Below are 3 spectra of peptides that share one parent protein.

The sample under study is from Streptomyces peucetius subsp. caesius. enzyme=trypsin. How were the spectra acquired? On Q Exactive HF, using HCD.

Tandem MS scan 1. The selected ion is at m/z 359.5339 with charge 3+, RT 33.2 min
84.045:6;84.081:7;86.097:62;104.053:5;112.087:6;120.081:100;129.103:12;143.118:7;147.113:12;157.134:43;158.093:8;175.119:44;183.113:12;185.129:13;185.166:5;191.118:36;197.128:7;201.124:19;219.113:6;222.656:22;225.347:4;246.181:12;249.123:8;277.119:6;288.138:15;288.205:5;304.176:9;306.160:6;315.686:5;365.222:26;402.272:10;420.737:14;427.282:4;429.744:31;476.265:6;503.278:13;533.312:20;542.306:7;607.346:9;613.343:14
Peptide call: AFEVADRLR, probability 0.99
Peak assignments: 84.045: imm(E-H2O), 86.097: imm(L/I), 112.087: imm(R-NH3), 120.081: imm(F), 158.093: y1-NH3, 175.119: y1, 191.118: a2, 219.113: b2, 222.656: y3++, 249.123: int. FE-CO, 277.119: int. FE, 288.205: y2, 315.686: y5++, 365.222: y6++, 420.737: y7-H2O++, 427.282: y3-NH3, 429.744: y7++, 503.278: y8++, 542.306: y4-NH3, 613.343: y5-NH3

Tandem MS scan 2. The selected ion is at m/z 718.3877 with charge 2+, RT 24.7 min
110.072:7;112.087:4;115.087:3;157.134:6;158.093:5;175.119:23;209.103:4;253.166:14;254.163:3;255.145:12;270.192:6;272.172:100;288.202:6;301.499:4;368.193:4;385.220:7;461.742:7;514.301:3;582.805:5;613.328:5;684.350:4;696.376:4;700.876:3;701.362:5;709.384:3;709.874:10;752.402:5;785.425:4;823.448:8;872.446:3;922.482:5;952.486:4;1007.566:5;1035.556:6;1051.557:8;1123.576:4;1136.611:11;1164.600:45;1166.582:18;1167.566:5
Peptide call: LRDVEATHIEPR, probability 0.99
Peak assignments: 110.072: imm(H), 112.087: imm(R-NH3), 158.093: y1-NH3, 175.119: y1, 253.166: b2-NH3, 254.163: y2-H2O, 255.145: y2-NH3, 270.192: b2, 272.172: y2, 368.193: b3-NH3, 385.220: b3, 461.742: b8++, 514.301: y4, 582.805: b10++, 613.328: b5, 709.384: prec-H2O++, 709.874: prec-NH3++, 752.402: y6, 785.425: b7, 823.448: y7, 922.482: b8, 952.486: y8, 1007.566: a9, 1035.556: b9, 1051.557: y9, 1136.611: a10, 1164.600: b10, 1166.582: y10

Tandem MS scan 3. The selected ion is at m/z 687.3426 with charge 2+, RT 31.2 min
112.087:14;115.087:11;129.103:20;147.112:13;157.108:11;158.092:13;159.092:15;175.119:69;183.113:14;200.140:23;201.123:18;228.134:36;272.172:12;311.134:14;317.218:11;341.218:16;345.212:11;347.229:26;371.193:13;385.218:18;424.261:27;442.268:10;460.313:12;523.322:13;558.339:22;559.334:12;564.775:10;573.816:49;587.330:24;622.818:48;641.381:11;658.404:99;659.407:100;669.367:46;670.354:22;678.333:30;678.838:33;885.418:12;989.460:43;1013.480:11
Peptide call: EVRPSNAMQWR, probability 0.99
Peak assignments: 112.087: imm(R-NH3), 157.108: y1-H2O, 158.092: y1-NH3, 159.092: imm(W), 175.119: y1, 201.123: a2, 385.218: b3, 564.775: y9-NH3++, 622.818: y10++, 678.333: prec-H2O++, 678.838: prec-H2O++ iso1, 885.418: b8, 989.460: y8, 1013.480: b9

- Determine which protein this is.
  Aminoacyltransferase (OGH68_18515, A0ABY6I980).

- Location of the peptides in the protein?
  LRDVEATHIEPR (133-144), AFEVADRLR (145-153), EVRPSNAMQWR (294-304).

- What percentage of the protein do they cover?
  Residues covered: 32; residues in the protein: 372; coverage: 9%.